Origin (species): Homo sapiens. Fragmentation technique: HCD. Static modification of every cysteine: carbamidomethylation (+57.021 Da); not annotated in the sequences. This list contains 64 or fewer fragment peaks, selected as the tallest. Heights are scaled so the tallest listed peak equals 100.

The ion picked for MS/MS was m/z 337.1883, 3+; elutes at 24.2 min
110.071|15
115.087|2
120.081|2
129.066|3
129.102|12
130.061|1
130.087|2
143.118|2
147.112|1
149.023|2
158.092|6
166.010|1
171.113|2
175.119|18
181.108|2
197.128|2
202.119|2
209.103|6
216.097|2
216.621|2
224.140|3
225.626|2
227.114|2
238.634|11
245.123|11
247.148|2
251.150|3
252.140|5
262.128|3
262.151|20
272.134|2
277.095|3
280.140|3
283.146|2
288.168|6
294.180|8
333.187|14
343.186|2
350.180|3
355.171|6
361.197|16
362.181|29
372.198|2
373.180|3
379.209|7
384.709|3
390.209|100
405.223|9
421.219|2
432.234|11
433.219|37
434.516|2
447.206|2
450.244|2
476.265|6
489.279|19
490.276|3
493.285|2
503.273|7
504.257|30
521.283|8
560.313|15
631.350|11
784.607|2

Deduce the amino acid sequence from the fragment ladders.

The 3+ precursor ion, m/z 337.1883, has neutral mass 1008.543 Da.

y series read C-terminus first; origin at water plus a proton (19.018):
y1 175.119: +156.101 = R
y2 262.151: +87.032 = S
y3 333.187: +71.036 = A
y4 390.209: +57.022 = G
y5 489.279: +99.070 = V
y6 560.313: +71.034 = A
y7 631.350: +71.037 = A
Subtracting the last y ion from MH+: 378.20 = a gap, left open

b series | from N-terminus | start H+ (1.007):
b ion 379.209: +378.202 = a gap, left open
b ion 450.244: +71.035 = A
b ion 521.283: +71.039 = A

Together the steps give <378.202>AAVGASR, with each open stretch written as its mass.

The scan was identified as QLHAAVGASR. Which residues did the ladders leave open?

The gap of 378.202 is QLH, calculated 378.202.
Calculated mass 1008.546 Da; observed 1008.543 Da.

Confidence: 0.99
Fragment assignments: 390.21: y4, 433.22: b4-NH3, 504.26: b5-NH3, 362.18: b3-NH3, 262.15: y2, 489.28: y5, 175.12: y1, 361.20: b3-H2O, 110.07: imm H, 560.31: y6, 333.19: y3, 631.35: y7, 245.12: y2-NH3, 432.23: b4-H2O, 521.28: b5, 379.21: b3, 503.27: b5-H2O, 209.10: HA internal, 158.09: y1-NH3, 252.14: b5-H2O^2+, 373.18: y4-NH3, 129.07: GA internal, 251.15: LH internal, 224.14: b2-H2O, 384.71: y8^2+, 280.14: HAA internal, 372.20: y4-H2O, 216.62: b4-H2O^2+, 143.12: AV-CO internal, 450.24: b4, 493.29: a5, 216.10: GAS internal, 171.11: AV internal, 225.63: b4^2+, 181.11: HA-CO internal